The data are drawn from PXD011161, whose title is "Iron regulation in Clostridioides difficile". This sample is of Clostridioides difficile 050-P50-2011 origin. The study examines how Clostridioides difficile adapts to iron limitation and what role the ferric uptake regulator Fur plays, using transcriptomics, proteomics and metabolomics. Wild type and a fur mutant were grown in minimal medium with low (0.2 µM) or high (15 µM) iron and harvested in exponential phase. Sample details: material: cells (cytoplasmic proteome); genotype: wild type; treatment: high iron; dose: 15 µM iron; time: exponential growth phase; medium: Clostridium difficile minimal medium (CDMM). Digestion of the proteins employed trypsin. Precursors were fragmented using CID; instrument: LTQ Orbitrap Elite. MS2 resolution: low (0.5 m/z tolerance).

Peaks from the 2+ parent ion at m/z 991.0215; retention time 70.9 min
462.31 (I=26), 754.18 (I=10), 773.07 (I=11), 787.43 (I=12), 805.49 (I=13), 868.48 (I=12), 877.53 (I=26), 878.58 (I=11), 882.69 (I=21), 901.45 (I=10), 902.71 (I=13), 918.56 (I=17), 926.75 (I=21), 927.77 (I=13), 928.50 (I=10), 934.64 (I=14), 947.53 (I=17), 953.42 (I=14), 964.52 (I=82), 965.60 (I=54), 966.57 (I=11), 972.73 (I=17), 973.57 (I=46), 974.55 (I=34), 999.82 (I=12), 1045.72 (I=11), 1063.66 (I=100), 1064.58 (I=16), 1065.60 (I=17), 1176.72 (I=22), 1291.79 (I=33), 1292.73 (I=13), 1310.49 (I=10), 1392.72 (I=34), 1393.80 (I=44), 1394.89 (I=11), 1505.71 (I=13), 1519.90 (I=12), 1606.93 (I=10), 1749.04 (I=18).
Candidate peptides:
  LSSSTITDIVSNTSIEVSK - 0.99
Mods: none; Precursor error: +1.1 ppm; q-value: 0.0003; Observed mass: 1980.028 Da; Stretches of unproven order: T5-I6, N12-I15, E16-K19
Interpreted peaks: y4 at 462.31, b8-H2O at 787.43, b8 at 805.49, y8 at 877.53, y8 iso1 at 878.58, b9 at 918.56, y18^2+ at 934.64, y9-NH3 at 947.53, y9 at 964.52, y9 iso1 at 965.60, y10 at 1063.66, y10 iso1 at 1064.58, y11 at 1176.72, y12 at 1291.79, y12 iso1 at 1292.73, y13 at 1392.72, b15 at 1519.90, y15 at 1606.93